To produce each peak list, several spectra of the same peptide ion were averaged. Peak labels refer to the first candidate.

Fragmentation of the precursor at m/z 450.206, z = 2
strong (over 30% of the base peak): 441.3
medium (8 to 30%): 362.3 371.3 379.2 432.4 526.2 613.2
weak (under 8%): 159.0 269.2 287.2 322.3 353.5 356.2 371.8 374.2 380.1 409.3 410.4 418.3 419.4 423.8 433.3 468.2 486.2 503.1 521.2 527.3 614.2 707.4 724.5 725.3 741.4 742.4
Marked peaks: 379.2 = y3 +GM[Oxidation]R, 526.2 = y4 +F, 613.2 = y5 +S, 741.4 = y6 +Q, 371.3 = y6^2, 374.2 = b4, 521.2 = b5 +F, 269.2 = b3-H2O, 503.1 = b5-H2O, 362.3 = y6-H2O^2 or y3-NH3, 441.3 = p-H2O^2, 380.1 = y3 isotope, 527.3 = y4 isotope, 614.2 = y5 isotope, 742.4 = y6 isotope
Candidate peptides:
1. GTQSFGM[Oxidation]R | 0.99
Mods: oxidation on M7
Calculated mass: 898.3967 Da
Explained intensity: 83%
Backbone bonds with an ion: 4 of 7
Order not fixed by the main ion series: G1-T2, G6-R8

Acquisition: Sample origin: Schizosaccharomyces pombe. Precursors were fragmented using CID. Low-resolution MS/MS; allow 0.5 m/z on fragment masses.